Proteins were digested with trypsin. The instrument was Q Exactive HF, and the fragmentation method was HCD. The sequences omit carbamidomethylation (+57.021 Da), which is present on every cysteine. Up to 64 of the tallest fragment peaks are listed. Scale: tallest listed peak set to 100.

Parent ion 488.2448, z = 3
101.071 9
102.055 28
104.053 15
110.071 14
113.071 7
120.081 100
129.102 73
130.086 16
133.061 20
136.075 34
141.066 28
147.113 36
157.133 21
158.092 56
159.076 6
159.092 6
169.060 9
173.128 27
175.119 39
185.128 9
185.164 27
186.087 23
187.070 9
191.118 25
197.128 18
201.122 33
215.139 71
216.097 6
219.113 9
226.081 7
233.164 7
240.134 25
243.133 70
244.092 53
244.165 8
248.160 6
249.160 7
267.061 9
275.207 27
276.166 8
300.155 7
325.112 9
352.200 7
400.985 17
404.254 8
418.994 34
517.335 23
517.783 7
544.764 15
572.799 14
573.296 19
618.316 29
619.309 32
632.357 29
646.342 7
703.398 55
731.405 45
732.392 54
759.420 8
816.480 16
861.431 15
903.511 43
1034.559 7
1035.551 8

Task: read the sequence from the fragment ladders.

Precursor m/z 488.2448 at 3+ works out to 1461.713 Da neutral mass.

y-ion ladder, read starting at the C-terminus, from H2O plus a proton (19.018):
y1 147.113: +128.095 = K
y2 275.207: +128.094 = K
y3 404.254: +129.047 = E
y4 517.335: +113.081 = L/I
y5 632.357: +115.022 = D
y6 703.398: +71.041 = A
y7 816.480: +113.082 = L/I
y8 903.511: +87.031 = S
y9 1034.559: +131.048 = M
Going from the last y ion to the whole peptide (MH+): 428.16 = a gap of unknown composition

Putting the steps together: <428.16>MSLADLEKK. This is not a full sequence. Leu and Ile weigh the same, so both are written L.

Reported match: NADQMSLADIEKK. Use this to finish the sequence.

The gap of 428.16 is NADQ, calculated 428.166.
Its calculated mass is 1461.713 Da, and the precursor gives 1461.713.

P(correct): 0.99
Fragment matches:
101.071,immonium Q
102.055,immonium E
104.053,immonium M
129.102,y1-H2O
130.086,y1-NH3
147.113,y1
158.092,a2
169.060,b2-NH3
186.087,b2
275.207,y2
300.155,internal LAD
352.200,y6++
404.254,y3
517.335,y4
517.783,y9++
572.799,y10-H2O++
573.296,y10-NH3++
632.357,y5
703.398,y6
816.480,y7
903.511,y8
1034.559,y9